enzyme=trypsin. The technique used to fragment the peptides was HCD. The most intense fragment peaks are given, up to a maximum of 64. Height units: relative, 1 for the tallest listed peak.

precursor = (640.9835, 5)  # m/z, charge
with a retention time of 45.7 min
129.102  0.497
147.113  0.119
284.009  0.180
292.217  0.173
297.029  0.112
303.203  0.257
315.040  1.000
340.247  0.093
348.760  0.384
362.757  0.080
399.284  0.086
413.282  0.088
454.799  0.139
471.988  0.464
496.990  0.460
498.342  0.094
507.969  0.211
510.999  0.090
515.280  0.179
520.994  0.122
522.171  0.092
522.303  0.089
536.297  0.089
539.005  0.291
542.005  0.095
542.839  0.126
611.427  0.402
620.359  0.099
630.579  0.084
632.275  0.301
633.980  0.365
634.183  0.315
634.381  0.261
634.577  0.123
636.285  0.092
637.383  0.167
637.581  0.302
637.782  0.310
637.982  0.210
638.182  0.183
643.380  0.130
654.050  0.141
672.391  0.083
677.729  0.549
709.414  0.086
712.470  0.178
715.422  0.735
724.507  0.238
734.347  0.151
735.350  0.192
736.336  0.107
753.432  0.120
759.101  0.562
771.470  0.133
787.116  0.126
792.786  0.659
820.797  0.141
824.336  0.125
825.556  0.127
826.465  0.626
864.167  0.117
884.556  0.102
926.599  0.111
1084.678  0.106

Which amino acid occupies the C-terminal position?
Lysine (K).

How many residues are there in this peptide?
30 residues long.

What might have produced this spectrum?
- KLKGAILTTMLATRNFSAAKSLLKKPDGVK - 0.99

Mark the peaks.
y1-18 = 129.102 | y1 = 147.113 | y3 = 303.203 | b7^2 = 362.757 | b8^2 = 413.282 | b9-18^2 = 454.799 | b5 = 498.342 | y5 = 515.280 | y10^2 = 542.839 | b6 = 611.427 | y17^3 = 620.359 | precursor-18^5 = 637.383 | precursor-17^5 = 637.581 | precursor-17^5 13C = 637.782 | precursor-17^5 13C2 = 637.982 | precursor-17^5 13C3 = 638.182 | y6 = 643.380 | y18^3 = 654.050 | y19^3 = 677.729 | y20^3 = 715.422 | b7 = 724.507 | y21^3 = 759.101 | y7 = 771.470 | y22^3 = 792.786 | b8 = 825.556 | y23^3 = 826.465 | y24^3 = 864.167 | y8 = 884.556 | b9 = 926.599 | y10 = 1084.678

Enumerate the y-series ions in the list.
y1, y3, y5, y6, y7, y8, y10, y17, y18, y19, y20, y21, y22, y23 and y24.

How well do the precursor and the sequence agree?
Theoretical m/z = 640.9841, thus error = -1.0 ppm.

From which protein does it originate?
Calcium/calmodulin-dependent protein kinase type II subunit delta (CAMK2D, Q13557), residues 299 to 328.